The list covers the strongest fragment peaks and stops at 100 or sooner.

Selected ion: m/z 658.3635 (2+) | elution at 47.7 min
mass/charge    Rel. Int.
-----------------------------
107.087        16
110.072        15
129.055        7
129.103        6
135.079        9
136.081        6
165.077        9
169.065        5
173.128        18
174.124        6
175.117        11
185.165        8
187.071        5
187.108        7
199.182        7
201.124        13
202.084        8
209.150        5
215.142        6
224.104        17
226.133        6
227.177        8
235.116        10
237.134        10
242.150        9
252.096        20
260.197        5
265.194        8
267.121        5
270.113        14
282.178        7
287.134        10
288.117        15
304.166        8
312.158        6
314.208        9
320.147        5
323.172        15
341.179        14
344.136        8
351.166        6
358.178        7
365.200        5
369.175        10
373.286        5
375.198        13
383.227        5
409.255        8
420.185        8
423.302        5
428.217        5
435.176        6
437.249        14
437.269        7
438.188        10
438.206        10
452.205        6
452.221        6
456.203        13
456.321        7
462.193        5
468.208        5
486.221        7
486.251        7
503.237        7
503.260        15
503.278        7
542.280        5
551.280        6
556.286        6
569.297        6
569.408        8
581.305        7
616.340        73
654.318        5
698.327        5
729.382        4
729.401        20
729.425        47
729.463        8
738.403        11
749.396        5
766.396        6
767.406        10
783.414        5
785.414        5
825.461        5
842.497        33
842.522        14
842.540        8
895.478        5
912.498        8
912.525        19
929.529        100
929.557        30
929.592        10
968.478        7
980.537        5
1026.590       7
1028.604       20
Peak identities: 929.53 y(8), 616.34 y(5), 729.43 y(6), 842.50 y(7), 1028.60 y(9), 912.53 y(8)-NH3, 288.12 b(3), 503.26 y(4), 270.11 b(3)-H2O, 456.20 b(5)-H2O, 375.20 y(3), 175.12 y(1), 287.13 y(2)-NH3, 369.18 b(4)-H2O, 314.21 internal SLI, 304.17 y(2), 358.18 y(3)-NH3, 569.30 b(6)-H2O, 187.07 b(2)
Suggested sequence: EGTVSLILQAER
How sure: 0.99
Calculated mass: 1314.7143 Da
Share of listed intensity explained: 39%
Cleavages seen: 10 of 11
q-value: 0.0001
Protein match: Intraflagellar transport protein 80 homolog (Ift80, Q8K057)
Residues: 373-384
Protein's organism: Mus musculus
Precursor neutral mass: 1314.712 Da
Order taken from the database: E1-G2

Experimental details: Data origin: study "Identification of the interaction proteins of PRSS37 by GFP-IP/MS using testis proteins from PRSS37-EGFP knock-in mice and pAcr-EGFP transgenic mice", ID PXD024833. Organism(s): Mus musculus. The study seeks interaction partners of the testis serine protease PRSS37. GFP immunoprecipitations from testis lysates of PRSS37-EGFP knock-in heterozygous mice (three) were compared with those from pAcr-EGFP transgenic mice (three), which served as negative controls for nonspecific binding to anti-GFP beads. Testis lysates immunoprecipitated with anti-GFP mAb magnetic beads; SDS elution, TCA precipitation, reduction/alkylation, trypsin digestion; nanoLC C18 90 min gradient on TripleTOF 5600, IDA mode. Conditions of this sample: material: testis; genotype: PRSS37-EGFP knock-in heterozygous; extract: anti-GFP immunoprecipitation. The enzyme used for digestion was trypsin. The instrument in this experiment was TripleTOF 5600.